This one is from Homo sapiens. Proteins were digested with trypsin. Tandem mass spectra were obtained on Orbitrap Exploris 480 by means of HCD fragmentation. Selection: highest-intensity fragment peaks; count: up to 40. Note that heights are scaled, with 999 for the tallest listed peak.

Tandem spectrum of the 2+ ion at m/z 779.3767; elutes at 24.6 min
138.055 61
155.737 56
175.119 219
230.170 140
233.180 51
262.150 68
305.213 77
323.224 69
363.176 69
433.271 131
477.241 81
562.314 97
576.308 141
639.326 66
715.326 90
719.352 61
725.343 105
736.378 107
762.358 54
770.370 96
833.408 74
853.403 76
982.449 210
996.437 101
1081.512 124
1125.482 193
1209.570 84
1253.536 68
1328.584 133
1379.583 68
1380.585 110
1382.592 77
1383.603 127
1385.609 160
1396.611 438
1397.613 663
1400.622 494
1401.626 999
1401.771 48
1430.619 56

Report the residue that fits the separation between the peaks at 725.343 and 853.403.
The difference is 128.060, which corresponds to glutamine (Q), residue mass 128.059.

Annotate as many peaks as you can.
175.119 = y1 +R; 262.150 = y2 +S; 477.241 = y4 +QS; 576.308 = y5 +V; 833.408 = y7 +QE; 996.437 = y8 +M(+31.99); 1125.482 = y9 +E; 433.271 = b1 +(+304.21)-Q; 562.314 = b2 +E; 725.343 = b3 +M(+31.99); 853.403 = b4 +Q; 982.449 = b5 +E; 1081.512 = b6 +V; 1209.570 = b7 +Q; 770.370 = prec-18^2+; 305.213 = whole tag

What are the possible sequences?
(+304.21)-QEM(+31.99)QEVQSSR
Estimated confidence: 90%
Not ruled out: none found

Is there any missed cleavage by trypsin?
There are none.

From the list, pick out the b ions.
b1, b2, b3, b4, b5, b6 and b7.

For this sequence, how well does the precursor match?
The computed m/z is 779.3785; the error is therefore -2.4 ppm.